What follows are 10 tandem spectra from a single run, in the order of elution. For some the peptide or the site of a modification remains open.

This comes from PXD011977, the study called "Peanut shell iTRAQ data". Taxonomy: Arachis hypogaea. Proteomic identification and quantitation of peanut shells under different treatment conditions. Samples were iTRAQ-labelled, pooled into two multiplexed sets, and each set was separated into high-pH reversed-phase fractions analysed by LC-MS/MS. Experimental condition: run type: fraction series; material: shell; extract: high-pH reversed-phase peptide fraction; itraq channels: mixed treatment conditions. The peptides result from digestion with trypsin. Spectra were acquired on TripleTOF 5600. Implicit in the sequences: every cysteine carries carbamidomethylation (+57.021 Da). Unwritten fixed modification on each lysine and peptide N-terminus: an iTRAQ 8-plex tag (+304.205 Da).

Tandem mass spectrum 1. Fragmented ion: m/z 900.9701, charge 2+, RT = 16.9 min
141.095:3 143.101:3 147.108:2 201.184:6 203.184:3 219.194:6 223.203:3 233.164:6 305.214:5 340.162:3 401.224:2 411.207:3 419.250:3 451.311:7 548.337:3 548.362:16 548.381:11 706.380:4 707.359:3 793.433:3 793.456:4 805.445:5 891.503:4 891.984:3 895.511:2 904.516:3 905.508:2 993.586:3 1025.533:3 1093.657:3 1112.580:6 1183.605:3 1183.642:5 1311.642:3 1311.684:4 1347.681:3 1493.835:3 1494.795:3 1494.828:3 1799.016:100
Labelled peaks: 451.311 [y1]; 419.250 [b1]; 805.445 [b5]; 904.516 [b6]; 891.984 [p-H2O^2]; 305.214 [tag ion]
What it could be: {"NTAVDVDEDSK": "very low, 30%", "NAEGESWGQSK": "very low, 5%", "another sequence or form": "medium, 65%"}

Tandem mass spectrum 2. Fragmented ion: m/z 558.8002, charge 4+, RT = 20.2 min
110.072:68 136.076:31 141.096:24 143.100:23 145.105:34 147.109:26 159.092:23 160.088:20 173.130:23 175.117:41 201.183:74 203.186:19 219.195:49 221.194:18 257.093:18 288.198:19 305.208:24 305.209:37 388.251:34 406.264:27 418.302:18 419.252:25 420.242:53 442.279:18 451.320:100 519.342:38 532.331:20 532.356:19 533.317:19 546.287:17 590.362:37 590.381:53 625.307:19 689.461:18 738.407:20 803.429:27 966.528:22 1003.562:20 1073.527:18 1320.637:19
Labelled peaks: 175.117 [y1]; 288.198 [y2]; 546.287 [y4]; 1073.527 [y8]; 406.264 [b1]; 519.342 [b2]; 590.381 [b3]; 689.461 [b4]; 110.072 [imm. H]; 136.076 [imm. Y]
What it could be: {"TIAVVANGEIYNHEELR": "medium, 80%", "another sequence or form": "very low, 20%"}

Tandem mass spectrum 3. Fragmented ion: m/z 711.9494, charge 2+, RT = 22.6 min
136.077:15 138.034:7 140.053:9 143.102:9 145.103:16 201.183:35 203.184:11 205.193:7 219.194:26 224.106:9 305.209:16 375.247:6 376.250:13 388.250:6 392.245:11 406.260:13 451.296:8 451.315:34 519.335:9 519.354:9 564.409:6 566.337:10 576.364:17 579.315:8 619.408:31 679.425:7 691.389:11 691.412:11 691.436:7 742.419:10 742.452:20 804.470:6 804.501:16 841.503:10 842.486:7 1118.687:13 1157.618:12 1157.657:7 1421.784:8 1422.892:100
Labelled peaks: 451.315 [y1]; 619.408 [y3]; 392.245 [b1]; 691.412 [b3]; 804.501 [b4]; 1422.892 [p]
What it could be: {"SWLLPAK": "low, 40%", "another sequence or form": "low, 60%"}

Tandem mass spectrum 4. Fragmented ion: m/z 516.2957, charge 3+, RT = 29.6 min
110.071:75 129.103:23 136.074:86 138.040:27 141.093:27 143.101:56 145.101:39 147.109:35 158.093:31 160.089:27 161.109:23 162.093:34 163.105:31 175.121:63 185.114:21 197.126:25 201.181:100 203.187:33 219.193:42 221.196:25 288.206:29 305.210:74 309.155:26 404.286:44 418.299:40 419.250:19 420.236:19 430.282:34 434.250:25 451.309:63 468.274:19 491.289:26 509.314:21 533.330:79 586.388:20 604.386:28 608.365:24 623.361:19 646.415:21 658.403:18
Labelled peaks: 175.121 [y1]; 288.206 [y2]; 430.282 [y4]; 658.403 [y6]; 404.286 [b1]; 533.330 [b2]; 646.415 [b3]; 158.093 [y1-NH3]
What it could be: {"VEIENEVAALR": "medium, 80%", "another sequence or form": "very low, 20%"}

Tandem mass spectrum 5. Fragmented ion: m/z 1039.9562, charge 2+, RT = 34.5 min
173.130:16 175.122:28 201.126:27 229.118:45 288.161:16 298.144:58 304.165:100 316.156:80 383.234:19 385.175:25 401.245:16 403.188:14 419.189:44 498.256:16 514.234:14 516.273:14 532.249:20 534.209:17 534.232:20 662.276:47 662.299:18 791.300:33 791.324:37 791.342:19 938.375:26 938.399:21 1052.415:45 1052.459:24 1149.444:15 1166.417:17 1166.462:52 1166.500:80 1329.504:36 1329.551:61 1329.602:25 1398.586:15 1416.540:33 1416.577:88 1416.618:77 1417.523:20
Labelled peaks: no ion series assigned
What it could be: none found

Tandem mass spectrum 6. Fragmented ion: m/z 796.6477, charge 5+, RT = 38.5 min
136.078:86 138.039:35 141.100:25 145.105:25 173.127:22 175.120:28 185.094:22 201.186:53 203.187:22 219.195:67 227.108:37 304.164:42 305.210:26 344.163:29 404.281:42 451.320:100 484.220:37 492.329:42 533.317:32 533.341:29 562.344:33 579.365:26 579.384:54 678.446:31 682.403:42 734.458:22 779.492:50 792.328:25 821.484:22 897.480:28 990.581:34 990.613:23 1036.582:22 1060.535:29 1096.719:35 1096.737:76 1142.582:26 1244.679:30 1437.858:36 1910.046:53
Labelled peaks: no ion series assigned
What it could be: no confident match

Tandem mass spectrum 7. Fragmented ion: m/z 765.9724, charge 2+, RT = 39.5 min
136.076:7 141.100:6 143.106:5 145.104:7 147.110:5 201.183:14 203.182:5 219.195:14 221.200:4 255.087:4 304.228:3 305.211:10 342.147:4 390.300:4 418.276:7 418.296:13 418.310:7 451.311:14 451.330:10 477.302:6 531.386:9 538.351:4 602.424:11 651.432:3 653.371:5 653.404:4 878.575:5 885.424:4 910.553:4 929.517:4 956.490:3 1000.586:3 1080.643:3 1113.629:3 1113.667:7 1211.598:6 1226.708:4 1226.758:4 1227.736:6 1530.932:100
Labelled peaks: 451.311 [y1]; 653.371 [y3]; 929.517 [y5]; 1113.629 [y7]; 418.296 [b1]; 531.386 [b2]; 602.424 [b3]; 878.575 [b5]; 1080.643 [b7]; 390.300 [a1]; 1530.932 [p]; 136.076 [imm. Y]; 305.211 [tag ion]
What it could be: {"LLAYISDK": "very low, 30%", "another sequence or form": "medium, 70%"}

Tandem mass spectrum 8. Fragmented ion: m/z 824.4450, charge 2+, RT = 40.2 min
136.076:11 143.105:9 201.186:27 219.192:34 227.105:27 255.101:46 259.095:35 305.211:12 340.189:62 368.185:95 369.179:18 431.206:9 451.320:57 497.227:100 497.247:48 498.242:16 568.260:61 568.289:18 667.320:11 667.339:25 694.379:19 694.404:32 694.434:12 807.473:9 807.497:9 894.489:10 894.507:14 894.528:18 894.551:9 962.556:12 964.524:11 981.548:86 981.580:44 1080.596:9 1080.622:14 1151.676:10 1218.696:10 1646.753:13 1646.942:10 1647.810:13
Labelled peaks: no ion series assigned
What it could be: unidentified

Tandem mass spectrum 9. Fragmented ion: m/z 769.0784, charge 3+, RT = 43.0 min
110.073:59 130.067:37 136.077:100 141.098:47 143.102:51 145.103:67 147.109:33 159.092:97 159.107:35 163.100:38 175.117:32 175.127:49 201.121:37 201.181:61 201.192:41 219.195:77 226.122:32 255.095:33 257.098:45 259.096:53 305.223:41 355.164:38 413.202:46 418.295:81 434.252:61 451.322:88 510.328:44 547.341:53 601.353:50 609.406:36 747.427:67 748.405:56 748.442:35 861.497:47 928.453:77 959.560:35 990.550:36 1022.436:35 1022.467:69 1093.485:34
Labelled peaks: 451.322 [y1]; 434.252 [b1]; 547.341 [b2]; 747.427 [b4]; 136.077 [imm. Y]
What it could be: {"ELAEIENMENTYIK": "low, 45%", "another sequence or form": "low, 55%"}

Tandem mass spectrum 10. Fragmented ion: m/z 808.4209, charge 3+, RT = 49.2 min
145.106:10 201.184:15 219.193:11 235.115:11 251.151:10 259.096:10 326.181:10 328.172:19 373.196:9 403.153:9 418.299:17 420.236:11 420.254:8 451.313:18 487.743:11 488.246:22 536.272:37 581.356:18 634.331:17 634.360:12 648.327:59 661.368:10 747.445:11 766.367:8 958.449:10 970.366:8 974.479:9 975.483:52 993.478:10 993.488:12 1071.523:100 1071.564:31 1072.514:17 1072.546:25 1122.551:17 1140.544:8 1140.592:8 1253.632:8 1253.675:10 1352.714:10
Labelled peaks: no ion series assigned
What it could be: not identified